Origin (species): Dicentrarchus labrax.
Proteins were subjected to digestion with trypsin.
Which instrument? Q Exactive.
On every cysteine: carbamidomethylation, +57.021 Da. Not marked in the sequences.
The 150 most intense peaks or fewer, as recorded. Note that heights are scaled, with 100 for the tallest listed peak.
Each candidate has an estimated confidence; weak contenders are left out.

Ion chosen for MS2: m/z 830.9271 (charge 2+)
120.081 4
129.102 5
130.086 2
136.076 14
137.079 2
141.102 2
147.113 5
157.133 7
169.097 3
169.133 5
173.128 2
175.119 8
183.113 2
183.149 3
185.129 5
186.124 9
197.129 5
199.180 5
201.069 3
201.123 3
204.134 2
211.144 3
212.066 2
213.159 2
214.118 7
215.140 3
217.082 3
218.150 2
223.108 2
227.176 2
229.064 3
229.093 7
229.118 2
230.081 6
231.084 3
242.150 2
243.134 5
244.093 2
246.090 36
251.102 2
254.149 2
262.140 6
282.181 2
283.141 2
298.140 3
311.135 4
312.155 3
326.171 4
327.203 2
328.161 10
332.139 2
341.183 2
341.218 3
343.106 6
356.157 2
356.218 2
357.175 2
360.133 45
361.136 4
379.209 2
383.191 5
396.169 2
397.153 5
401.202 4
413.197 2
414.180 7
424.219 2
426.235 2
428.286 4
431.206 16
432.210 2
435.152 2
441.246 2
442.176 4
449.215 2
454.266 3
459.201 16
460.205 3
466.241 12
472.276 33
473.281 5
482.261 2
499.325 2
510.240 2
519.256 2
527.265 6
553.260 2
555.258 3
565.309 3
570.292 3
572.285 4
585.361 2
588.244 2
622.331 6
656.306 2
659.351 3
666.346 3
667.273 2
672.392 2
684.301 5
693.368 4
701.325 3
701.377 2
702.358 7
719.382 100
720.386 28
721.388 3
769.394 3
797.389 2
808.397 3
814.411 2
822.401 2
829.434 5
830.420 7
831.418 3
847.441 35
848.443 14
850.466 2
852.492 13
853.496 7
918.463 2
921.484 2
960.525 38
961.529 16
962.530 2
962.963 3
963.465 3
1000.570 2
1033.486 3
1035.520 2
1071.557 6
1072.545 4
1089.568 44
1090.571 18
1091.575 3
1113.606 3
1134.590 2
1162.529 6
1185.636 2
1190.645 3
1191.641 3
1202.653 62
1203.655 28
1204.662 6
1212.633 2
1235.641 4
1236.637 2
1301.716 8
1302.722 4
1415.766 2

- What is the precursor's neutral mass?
  That works out to 1659.840 Da: (m/z − 1.00728) × 2.

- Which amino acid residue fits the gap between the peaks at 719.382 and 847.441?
  Gap: 128.059 | Match: glutamine (Q) | Residue mass: 128.059

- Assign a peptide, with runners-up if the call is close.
  MNNVLELQPGVSGFR
ID confidence: 0.99

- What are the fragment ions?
  - imm F, 120.081
- y1, 175.119
- int(NV-CO), 186.124
- int(VL), 213.159
- int(NV), 214.118
- int(LE-CO), 215.140
- b2-NH3, 229.064
- int(NN), 229.093
- int(LQ), 242.150
- int(LE), 243.134
- b2, 246.090
- int(PGV), 254.149
- int(QPG), 283.141
- int(NVL), 327.203
- int(NNV), 328.161
- a3, 332.139
- int(PGVS), 341.183
- b3-NH3, 343.106
- int(LEL), 356.218
- b3, 360.133
- b3 isotope, 361.136
- y3, 379.209
- a4, 431.206
- a4 isotope, 432.210
- int(NNVL), 441.246
- b4-NH3, 442.176
- y4-NH3, 449.215
- b4, 459.201
- b4 isotope, 460.205
- y4, 466.241
- b5-NH3, 555.258
- y5, 565.309
- b5, 572.285
- y6, 622.331
- b6-NH3, 684.301
- b6, 701.325
- y7-H2O, 701.377
- y7-NH3, 702.358
- y7, 719.382
- y7 isotope, 720.386
- y7 2nd isotope, 721.388
- b7-NH3, 797.389
- b7, 814.411
- y8, 847.441
- y8 isotope, 848.443
- y9, 960.525
- y9 isotope, 961.529
- y9 2nd isotope, 962.530
- y10-H2O, 1071.557
- y10-NH3, 1072.545
- y10, 1089.568
- y10 isotope, 1090.571
- y10 2nd isotope, 1091.575
- y11, 1202.653
- y11 isotope, 1203.655
- y11 2nd isotope, 1204.662
- y12, 1301.716
- y12 isotope, 1302.722
- y13, 1415.766

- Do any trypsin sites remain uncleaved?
  The peptide contains none.

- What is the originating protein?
  Kynureninase (KYNU, A0A8C4ECR1), residues 316 to 330 (shared; other genes: 1).